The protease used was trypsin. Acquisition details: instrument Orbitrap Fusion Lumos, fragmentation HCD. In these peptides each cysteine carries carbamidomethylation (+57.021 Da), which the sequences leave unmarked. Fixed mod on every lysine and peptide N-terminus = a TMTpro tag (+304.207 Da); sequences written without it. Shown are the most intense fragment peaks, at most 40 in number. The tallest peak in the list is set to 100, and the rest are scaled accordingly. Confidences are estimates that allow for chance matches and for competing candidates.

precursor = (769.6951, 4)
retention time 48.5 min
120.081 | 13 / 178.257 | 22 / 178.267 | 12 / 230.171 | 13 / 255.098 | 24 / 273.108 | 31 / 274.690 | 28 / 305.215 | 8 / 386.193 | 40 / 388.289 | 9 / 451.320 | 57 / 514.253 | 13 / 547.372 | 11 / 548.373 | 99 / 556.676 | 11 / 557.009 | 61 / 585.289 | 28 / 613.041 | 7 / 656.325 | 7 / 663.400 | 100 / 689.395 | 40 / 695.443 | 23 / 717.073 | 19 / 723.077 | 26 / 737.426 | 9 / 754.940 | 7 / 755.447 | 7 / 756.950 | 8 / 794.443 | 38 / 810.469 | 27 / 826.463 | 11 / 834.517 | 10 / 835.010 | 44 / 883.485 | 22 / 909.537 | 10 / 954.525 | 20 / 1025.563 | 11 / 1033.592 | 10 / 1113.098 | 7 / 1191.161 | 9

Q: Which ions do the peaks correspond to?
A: 451.320 [y1]; 548.373 [y2]; 274.690 [y2++]; 695.443 [y3]; 810.469 [y4]; 909.537 [y5]; 835.010 [b7++]; 557.009 [b7+++]; 613.041 [b9+++]; 1033.592 [b11++]; 689.395 [b11+++]; 723.077 [b12+++]; 1191.161 [b14++]; 794.443 [b14+++]; 120.081 [F immonium]; 305.215 [cleaved tag]

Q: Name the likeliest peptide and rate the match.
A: GKKPTEDPANDTVDFPK
Assignment confidence: 0.99

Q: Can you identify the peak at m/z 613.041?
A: m/z 613.041: b9+++, the first 9 residues (GKKPTEDPA), charge 3+.

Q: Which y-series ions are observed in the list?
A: y1, y2, y3, y4 and y5.

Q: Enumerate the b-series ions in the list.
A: b7, b9, b11, b12 and b14.